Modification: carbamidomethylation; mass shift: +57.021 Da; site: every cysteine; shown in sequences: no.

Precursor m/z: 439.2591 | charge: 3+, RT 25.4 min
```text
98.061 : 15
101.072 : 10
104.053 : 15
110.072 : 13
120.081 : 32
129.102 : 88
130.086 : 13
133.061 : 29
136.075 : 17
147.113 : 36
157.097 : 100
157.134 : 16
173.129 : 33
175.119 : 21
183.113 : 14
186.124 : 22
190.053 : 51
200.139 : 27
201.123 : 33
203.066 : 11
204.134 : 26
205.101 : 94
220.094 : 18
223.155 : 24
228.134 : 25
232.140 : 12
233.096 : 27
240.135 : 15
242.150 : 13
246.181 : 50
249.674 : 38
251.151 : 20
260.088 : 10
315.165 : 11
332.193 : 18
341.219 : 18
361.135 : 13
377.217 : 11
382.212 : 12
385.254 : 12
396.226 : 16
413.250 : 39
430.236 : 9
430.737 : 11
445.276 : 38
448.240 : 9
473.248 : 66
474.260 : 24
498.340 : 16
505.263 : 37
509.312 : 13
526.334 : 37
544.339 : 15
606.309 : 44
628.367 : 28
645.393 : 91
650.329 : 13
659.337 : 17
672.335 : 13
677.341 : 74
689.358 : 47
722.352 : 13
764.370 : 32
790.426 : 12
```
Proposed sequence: GKNIIIATGSDVK
Match confidence: firm, 99%
Elemental formula: C57H102N16O19; Calculated mass: 1314.7507 Da; Mass error: +3.6 ppm; Intensity explained: 32%; Bonds covered: 9 of 12; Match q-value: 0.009; Stretches of unproven order: G1-K2, N3-I4, S10-D11
Explained peaks: [(129.10, "y1-18"), (677.34, "y7"), (246.18, "y2"), (606.31, "y6"), (413.25, "b4"), (505.26, "y5"), (526.33, "b5"), (147.11, "y1"), (186.12, "b2"), (341.22, "internal NII"), (659.34, "y7-18"), (498.34, "a5"), (396.23, "b4-17"), (130.09, "y1-17"), (361.14, "internal TGSD"), (509.31, "b5-17"), (385.25, "a4"), (790.43, "y8"), (260.09, "internal GSD"), (448.24, "y4")]

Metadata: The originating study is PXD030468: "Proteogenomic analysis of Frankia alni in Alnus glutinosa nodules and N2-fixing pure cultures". Experimental condition: organism: Frankia alni; strain: ACN14a. The enzyme used for digestion was trypsin. Recorded on Q Exactive HF.